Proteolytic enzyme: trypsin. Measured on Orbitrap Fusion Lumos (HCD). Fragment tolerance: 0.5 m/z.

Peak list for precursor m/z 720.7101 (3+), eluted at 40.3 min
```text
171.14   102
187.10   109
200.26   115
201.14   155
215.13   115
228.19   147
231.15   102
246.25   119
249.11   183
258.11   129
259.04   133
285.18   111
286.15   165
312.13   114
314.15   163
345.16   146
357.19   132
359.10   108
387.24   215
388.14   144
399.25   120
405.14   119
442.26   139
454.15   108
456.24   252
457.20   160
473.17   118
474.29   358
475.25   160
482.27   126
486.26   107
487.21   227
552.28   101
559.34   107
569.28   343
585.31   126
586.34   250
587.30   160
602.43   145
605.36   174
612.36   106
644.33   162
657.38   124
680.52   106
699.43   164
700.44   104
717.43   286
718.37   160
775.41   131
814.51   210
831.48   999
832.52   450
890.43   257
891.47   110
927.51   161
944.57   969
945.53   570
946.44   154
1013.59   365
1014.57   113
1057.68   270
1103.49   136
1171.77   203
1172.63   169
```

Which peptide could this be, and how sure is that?
EFQSLGLDVNILNDQEVVK
Probability correct: 99%

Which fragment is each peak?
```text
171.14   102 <unknown>
187.10   109 <unknown>
200.26   115 <unknown>
201.14   155 <unknown>
215.13   115 <unknown>
228.19   147 <y2-H2O>
231.15   102 <unknown>
246.25   119 <y2>
249.11   183 <a2>
258.11   129 <unknown>
259.04   133 <unknown>
285.18   111 <unknown>
286.15   165 <unknown>
312.13   114 <unknown>
314.15   163 <unknown>
345.16   146 <y3>
357.19   132 <unknown>
359.10   108 <unknown>
387.24   215 <b3-H2O>
388.14   144 <unknown>
399.25   120 <unknown>
405.14   119 <b3>
442.26   139 <unknown>
454.15   108 <unknown>
456.24   252 <unknown>
457.20   160 <unknown>
473.17   118 <unknown>
474.29   358 <y4>
475.25   160 <unknown>
482.27   126 <unknown>
486.26   107 <b9-H2O++>
487.21   227 <unknown>
552.28   101 <b10++>
559.34   107 <unknown>
569.28   343 <unknown>
585.31   126 <unknown>
586.34   250 <y10++>
587.30   160 <unknown>
602.43   145 <y5>
605.36   174 <b5>
612.36   106 <unknown>
644.33   162 <b6-H2O>
657.38   124 <unknown>
680.52   106 <unknown>
699.43   164 <y6-H2O>
700.44   104 <unknown>
717.43   286 <y6>
718.37   160 <y6 13C>
775.41   131 <b7>
814.51   210 <unknown>
831.48   999 <y7>
832.52   450 <y7 13C>
890.43   257 <b8>
891.47   110 <b8 13C>
927.51   161 <y8-NH3>
944.57   969 <y8>
945.53   570 <y8 13C>
946.44   154 <unknown>
1013.59   365 <unknown>
1014.57   113 <unknown>
1057.68   270 <y9>
1103.49   136 <b10>
1171.77   203 <y10>
1172.63   169 <y10 13C>
```

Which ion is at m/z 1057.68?
m/z 1057.68: y9, the last 9 residues (ILNDQEVVK), charge 1+.